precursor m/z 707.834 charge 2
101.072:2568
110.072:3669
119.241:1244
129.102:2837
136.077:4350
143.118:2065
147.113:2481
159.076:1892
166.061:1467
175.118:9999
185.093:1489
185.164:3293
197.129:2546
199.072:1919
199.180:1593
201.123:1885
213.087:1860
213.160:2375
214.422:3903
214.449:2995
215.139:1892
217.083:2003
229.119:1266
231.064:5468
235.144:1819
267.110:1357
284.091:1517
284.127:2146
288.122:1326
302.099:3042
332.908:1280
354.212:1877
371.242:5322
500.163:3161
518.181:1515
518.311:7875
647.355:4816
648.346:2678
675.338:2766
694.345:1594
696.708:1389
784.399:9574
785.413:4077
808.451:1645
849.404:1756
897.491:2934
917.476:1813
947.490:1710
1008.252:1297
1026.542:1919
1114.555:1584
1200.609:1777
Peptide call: DDASEIHEFPVR - confident, 99%
Calculated mass: 1413.6525 Da
Intensity explained: 52%
Backbone bonds with an ion: 9 of 11
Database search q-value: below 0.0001
Neutral mass: 1413.653 Da
Annotated peaks: {"imm H": 110.072, "int. AS": 159.076, "y1": 175.118, "int. PV": 197.129, "int. SE-H2O": 199.072, "int. SE": 217.083, "b2": 231.064, "int. HE": 267.110, "b3-H2O": 284.091, "int. ASE": 288.122, "b3": 302.099, "y3-NH3": 354.212, "y3": 371.242, "b5-H2O": 500.163, "b5": 518.181, "y4": 518.311, "y5": 647.355, "y6": 784.399, "y7": 897.491, "y8": 1026.542}

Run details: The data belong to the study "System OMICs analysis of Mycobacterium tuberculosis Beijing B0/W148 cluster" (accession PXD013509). Material from Mycobacterium tuberculosis was analysed. Experimental condition: material: cells; medium: Middlebrook 7H9 with OADC; extract: whole-cell lysate, in-gel trypsin digest. Enzyme: trypsin. Data were collected on Q Exactive.